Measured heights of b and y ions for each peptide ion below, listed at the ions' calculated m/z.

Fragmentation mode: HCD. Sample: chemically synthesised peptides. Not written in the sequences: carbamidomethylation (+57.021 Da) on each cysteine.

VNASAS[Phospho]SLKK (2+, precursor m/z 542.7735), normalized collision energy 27
MZ:147.113; relInt:14; id:y(1),
MZ:214.119; relInt:100; id:b(2),
MZ:275.208; relInt:6; id:y(2),
MZ:285.156; relInt:39; id:b(3),
MZ:372.188; relInt:7; id:b(4),
MZ:388.292; relInt:2; id:y(3),
MZ:400.699; relInt:3; id:y(7) 2+,
MZ:436.218; relInt:23; id:y(8) 2+,
MZ:475.324; relInt:9; id:y(4),
MZ:493.239; relInt:71; id:y(9) 2+,
MZ:642.322; relInt:12; id:y(5),
MZ:713.359; relInt:16; id:y(6),
MZ:800.391; relInt:58; id:y(7),
MZ:810.339; relInt:3; id:b(8),
MZ:871.428; relInt:85; id:y(8),
MZ:985.471; relInt:20; id:y(9)

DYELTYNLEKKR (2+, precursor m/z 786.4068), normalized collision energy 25
MZ:175.119; relInt:72; id:y(1),
MZ:279.098; relInt:54; id:b(2),
MZ:303.214; relInt:14; id:y(2),
MZ:408.140; relInt:100; id:b(3),
MZ:431.309; relInt:30; id:y(3),
MZ:521.224; relInt:24; id:b(4),
MZ:526.298; relInt:22; id:y(8) 2+,
MZ:582.840; relInt:76; id:y(9) 2+,
MZ:622.272; relInt:20; id:b(5),
MZ:647.362; relInt:89; id:y(10) 2+,
MZ:673.436; relInt:14; id:y(5),
MZ:728.893; relInt:94; id:y(11) 2+,
MZ:787.478; relInt:45; id:y(6),
MZ:950.542; relInt:68; id:y(7),
MZ:1051.589; relInt:96; id:y(8),
MZ:1164.674; relInt:26; id:y(9),
MZ:1293.716; relInt:17; id:y(10)

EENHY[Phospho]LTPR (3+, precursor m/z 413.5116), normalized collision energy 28
MZ:136.589; relInt:8; id:y(2) 2+,
MZ:175.119; relInt:34; id:y(1),
MZ:187.113; relInt:2; id:y(3) 2+,
MZ:259.092; relInt:1; id:b(2),
MZ:272.172; relInt:100; id:y(2),
MZ:373.219; relInt:39; id:y(3),
MZ:433.700; relInt:22; id:y(6) 2+,
MZ:486.303; relInt:16; id:y(4),
MZ:490.721; relInt:19; id:y(7) 2+,
MZ:555.242; relInt:1; id:y(8) 2+,
MZ:729.333; relInt:20; id:y(5)

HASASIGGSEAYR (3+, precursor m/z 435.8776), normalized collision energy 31
MZ:175.119; relInt:25; id:y(1),
MZ:209.103; relInt:47; id:b(2),
MZ:296.135; relInt:11; id:b(3),
MZ:312.659; relInt:4; id:b(7) 2+,
MZ:313.151; relInt:5; id:y(5) 2+,
MZ:338.182; relInt:20; id:y(2),
MZ:367.172; relInt:15; id:b(4),
MZ:409.219; relInt:70; id:y(3),
MZ:454.204; relInt:95; id:b(5),
MZ:538.262; relInt:39; id:y(4),
MZ:567.289; relInt:10; id:b(6),
MZ:624.310; relInt:4; id:b(7),
MZ:625.294; relInt:26; id:y(5),
MZ:681.331; relInt:4; id:b(8),
MZ:682.315; relInt:36; id:y(6),
MZ:739.337; relInt:100; id:y(7)

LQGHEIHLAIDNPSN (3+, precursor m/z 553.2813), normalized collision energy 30
MZ:133.061; relInt:43; id:y(1),
MZ:220.093; relInt:5; id:y(2),
MZ:242.150; relInt:9; id:b(2),
MZ:299.171; relInt:1; id:b(3),
MZ:317.146; relInt:10; id:y(3),
MZ:408.212; relInt:9; id:b(7) 2+,
MZ:436.230; relInt:1; id:b(4),
MZ:464.754; relInt:7; id:b(8) 2+,
MZ:500.272; relInt:28; id:b(9) 2+,
MZ:556.814; relInt:12; id:b(10) 2+,
MZ:565.273; relInt:2; id:b(5),
MZ:614.328; relInt:41; id:b(11) 2+,
MZ:671.349; relInt:100; id:b(12) 2+,
MZ:678.357; relInt:4; id:b(6),
MZ:719.875; relInt:3; id:b(13) 2+,
MZ:763.392; relInt:5; id:b(14) 2+,
MZ:772.876; relInt:1; id:y(14) 2+,
MZ:815.416; relInt:6; id:b(7),
MZ:928.500; relInt:4; id:b(8),
MZ:999.537; relInt:6; id:b(9),
MZ:1112.621; relInt:2; id:b(10),
MZ:1227.648; relInt:2; id:b(11),
MZ:1341.691; relInt:2; id:b(12)

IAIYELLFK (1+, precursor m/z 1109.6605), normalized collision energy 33
MZ:147.113; relInt:8; id:y(1),
MZ:185.128; relInt:19; id:b(2),
MZ:294.181; relInt:26; id:y(2),
MZ:298.213; relInt:34; id:b(3),
MZ:407.265; relInt:24; id:y(3),
MZ:461.276; relInt:12; id:b(4),
MZ:520.349; relInt:27; id:y(4),
MZ:590.318; relInt:100; id:b(5),
MZ:649.392; relInt:13; id:y(5),
MZ:703.403; relInt:49; id:b(6),
MZ:812.455; relInt:12; id:y(6),
MZ:816.487; relInt:6; id:b(7),
MZ:925.539; relInt:5; id:y(7),
MZ:963.555; relInt:1; id:b(8),
MZ:996.576; relInt:2; id:y(8)

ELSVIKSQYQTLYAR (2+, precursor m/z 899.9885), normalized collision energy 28
MZ:175.119; relInt:8; id:y(1),
MZ:243.134; relInt:9; id:b(2),
MZ:246.156; relInt:6; id:y(2),
MZ:330.166; relInt:16; id:b(3),
MZ:409.219; relInt:11; id:y(3),
MZ:429.234; relInt:32; id:b(4),
MZ:522.303; relInt:5; id:y(4),
MZ:542.318; relInt:15; id:b(5),
MZ:623.351; relInt:9; id:y(5),
MZ:629.333; relInt:29; id:y(10) 2+,
MZ:670.413; relInt:3; id:b(6),
MZ:685.875; relInt:26; id:y(11) 2+,
MZ:735.409; relInt:12; id:y(12) 2+,
MZ:751.410; relInt:11; id:y(6),
MZ:757.445; relInt:7; id:b(7),
MZ:778.925; relInt:33; id:y(13) 2+,
MZ:835.467; relInt:13; id:y(14) 2+,
MZ:885.504; relInt:6; id:b(8),
MZ:914.473; relInt:22; id:y(7),
MZ:1042.532; relInt:21; id:y(8),
MZ:1048.567; relInt:2; id:b(9),
MZ:1129.564; relInt:100; id:y(9),
MZ:1176.626; relInt:2; id:b(10),
MZ:1257.659; relInt:66; id:y(10),
MZ:1277.674; relInt:1; id:b(11),
MZ:1370.743; relInt:32; id:y(11),
MZ:1390.758; relInt:2; id:b(12),
MZ:1469.811; relInt:4; id:y(12),
MZ:1553.821; relInt:2; id:b(13),
MZ:1556.843; relInt:5; id:y(13),
MZ:1624.858; relInt:1; id:b(14)

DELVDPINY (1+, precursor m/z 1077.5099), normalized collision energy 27
MZ:245.077; relInt:21; id:b(2),
MZ:296.124; relInt:31; id:y(2),
MZ:358.161; relInt:42; id:b(3),
MZ:409.208; relInt:4; id:y(3),
MZ:457.229; relInt:15; id:b(4),
MZ:506.261; relInt:100; id:y(4),
MZ:572.256; relInt:14; id:b(5),
MZ:621.288; relInt:30; id:y(5),
MZ:669.309; relInt:9; id:b(6),
MZ:720.356; relInt:2; id:y(6),
MZ:782.393; relInt:14; id:b(7),
MZ:833.440; relInt:2; id:y(7),
MZ:896.436; relInt:5; id:b(8)

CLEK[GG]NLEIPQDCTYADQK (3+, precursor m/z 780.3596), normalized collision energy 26
MZ:147.113; relInt:6; id:y(1),
MZ:274.122; relInt:4; id:b(2),
MZ:275.171; relInt:8; id:y(2),
MZ:403.165; relInt:4; id:b(3),
MZ:436.718; relInt:3; id:b(6) 2+,
MZ:461.235; relInt:2; id:y(4),
MZ:501.240; relInt:11; id:b(7) 2+,
MZ:557.782; relInt:5; id:b(8) 2+,
MZ:564.735; relInt:4; id:y(9) 2+,
MZ:613.261; relInt:100; id:y(10) 2+,
MZ:624.299; relInt:4; id:y(5),
MZ:645.302; relInt:4; id:b(4),
MZ:669.803; relInt:8; id:y(11) 2+,
MZ:725.346; relInt:3; id:y(6),
MZ:759.345; relInt:5; id:b(5),
MZ:872.429; relInt:7; id:b(6),
MZ:885.377; relInt:5; id:y(7),
MZ:1000.404; relInt:16; id:y(8),
MZ:1001.472; relInt:26; id:b(7),
MZ:1033.478; relInt:4; id:y(16) 2+,
MZ:1114.556; relInt:25; id:b(8),
MZ:1128.463; relInt:8; id:y(9),
MZ:1225.515; relInt:61; id:y(10),
MZ:1338.599; relInt:3; id:y(11)

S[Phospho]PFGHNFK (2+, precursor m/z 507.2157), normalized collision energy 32
MZ:147.113; relInt:50; id:y(1),
MZ:294.181; relInt:11; id:y(2),
MZ:375.190; relInt:12; id:y(6) 2+,
MZ:408.224; relInt:21; id:y(3),
MZ:423.716; relInt:57; id:y(7) 2+,
MZ:545.283; relInt:17; id:y(4),
MZ:602.305; relInt:100; id:y(5),
MZ:749.373; relInt:40; id:y(6),
MZ:846.426; relInt:11; id:y(7)

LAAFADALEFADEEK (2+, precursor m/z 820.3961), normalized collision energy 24
MZ:147.113; relInt:5; id:y(1),
MZ:185.128; relInt:49; id:b(2),
MZ:256.166; relInt:59; id:b(3),
MZ:276.155; relInt:6; id:y(2),
MZ:403.234; relInt:25; id:b(4),
MZ:405.198; relInt:4; id:y(3),
MZ:474.271; relInt:20; id:b(5),
MZ:520.225; relInt:20; id:y(4),
MZ:589.298; relInt:22; id:b(6),
MZ:591.262; relInt:19; id:y(5),
MZ:619.283; relInt:2; id:y(11) 2+,
MZ:660.335; relInt:19; id:b(7),
MZ:692.817; relInt:11; id:y(12) 2+,
MZ:728.336; relInt:16; id:y(13) 2+,
MZ:738.330; relInt:39; id:y(6),
MZ:763.854; relInt:3; id:y(14) 2+,
MZ:773.419; relInt:13; id:b(8),
MZ:867.373; relInt:60; id:y(7),
MZ:902.462; relInt:8; id:b(9),
MZ:980.457; relInt:49; id:y(8),
MZ:1049.530; relInt:4; id:b(10),
MZ:1051.494; relInt:42; id:y(9),
MZ:1120.567; relInt:3; id:b(11),
MZ:1166.521; relInt:98; id:y(10),
MZ:1235.594; relInt:2; id:b(12),
MZ:1237.558; relInt:100; id:y(11),
MZ:1364.637; relInt:2; id:b(13),
MZ:1384.627; relInt:38; id:y(12),
MZ:1455.664; relInt:31; id:y(13),
MZ:1493.679; relInt:2; id:b(14),
MZ:1526.701; relInt:7; id:y(14)

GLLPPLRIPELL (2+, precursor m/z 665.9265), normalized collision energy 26
MZ:171.113; relInt:4; id:b(2),
MZ:245.186; relInt:2; id:y(2),
MZ:284.197; relInt:6; id:b(3),
MZ:471.281; relInt:3; id:y(4),
MZ:475.805; relInt:3; id:y(8) 2+,
MZ:524.332; relInt:100; id:y(9) 2+,
MZ:543.837; relInt:2; id:b(10) 2+,
MZ:580.874; relInt:3; id:y(10) 2+,
MZ:600.379; relInt:2; id:b(11) 2+,
MZ:860.572; relInt:2; id:b(8),
MZ:950.603; relInt:5; id:y(8),
MZ:1047.656; relInt:17; id:y(9),
MZ:1086.667; relInt:2; id:b(10)